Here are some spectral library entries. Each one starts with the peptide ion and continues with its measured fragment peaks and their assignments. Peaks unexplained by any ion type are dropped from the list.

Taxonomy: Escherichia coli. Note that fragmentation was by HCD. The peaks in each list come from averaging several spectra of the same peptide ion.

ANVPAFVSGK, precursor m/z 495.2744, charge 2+
mz 120.081 abund 138 <immonium F>
mz 129.102 abund 146 <y1-H2O+>
mz 130.086 abund 75 <y1-NH3+>
mz 141.102 abund 94 <internal PA-CO>
mz 147.113 abund 127 <y1+>
mz 158.092 abund 129 <a2+>
mz 169.061 abund 250 <b2-NH3+>
mz 169.097 abund 287 <internal PA>
mz 169.133 abund 28 <internal VP-CO>
mz 186.087 abund 1000 <b2+>
mz 186.122 abund 63 <y2-H2O+>
mz 187.108 abund 23 <y2-NH3+>
mz 197.129 abund 29 <internal VP>
mz 204.134 abund 82 <y2+>
mz 219.113 abund 41 <internal AF>
mz 219.149 abund 40 <internal FV-CO>
mz 247.144 abund 23 <internal FV>
mz 268.166 abund 23 <internal VPA>
mz 273.157 abund 21 <y3-H2O+>
mz 285.156 abund 40 <b3+>
mz 291.167 abund 264 <y3+>
mz 316.166 abund 398 <internal PAF>
mz 334.178 abund 22 <internal FVS>
mz 353.201 abund 82 <y7++>
mz 390.235 abund 131 <y4+>
mz 502.267 abund 43 <internal PAFVS>
mz 537.304 abund 132 <y5+>
mz 608.342 abund 131 <y6+>
mz 687.386 abund 22 <y7-H2O+>
mz 705.393 abund 328 <y7+>
mz 804.463 abund 23 <y8+>
Match probability: 0.99